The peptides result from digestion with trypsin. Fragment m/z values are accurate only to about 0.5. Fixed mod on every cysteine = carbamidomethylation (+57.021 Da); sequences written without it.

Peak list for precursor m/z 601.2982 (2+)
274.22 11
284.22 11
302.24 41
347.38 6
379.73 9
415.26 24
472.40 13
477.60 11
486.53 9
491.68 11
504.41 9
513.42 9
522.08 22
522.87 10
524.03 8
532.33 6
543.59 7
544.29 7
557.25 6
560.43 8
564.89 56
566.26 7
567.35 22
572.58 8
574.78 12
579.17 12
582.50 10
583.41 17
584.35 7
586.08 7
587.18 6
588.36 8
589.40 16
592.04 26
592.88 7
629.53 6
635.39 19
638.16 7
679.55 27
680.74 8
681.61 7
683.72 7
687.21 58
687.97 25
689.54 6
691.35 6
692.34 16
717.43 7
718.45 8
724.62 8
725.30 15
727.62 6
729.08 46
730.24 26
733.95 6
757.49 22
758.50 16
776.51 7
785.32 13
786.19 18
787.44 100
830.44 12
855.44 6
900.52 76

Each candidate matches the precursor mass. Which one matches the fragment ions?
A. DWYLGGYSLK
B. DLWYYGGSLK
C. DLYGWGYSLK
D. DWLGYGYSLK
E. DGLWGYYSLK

DWLGYGYSLK (D). Matching the b and y ions to the spectrum gives 9 for A, 5 for B, 7 for C, 13 for D and 6 for E.

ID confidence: 0.99
Assignments: 274.22 a2 | 284.22 b2-18 or y5^2 | 302.24 b2 | 347.38 y3 | 415.26 b3 | 472.40 b4 | 567.35 y5 | 635.39 b5 | 692.34 b6 | 787.44 y7 | 855.44 b7 | 900.52 y8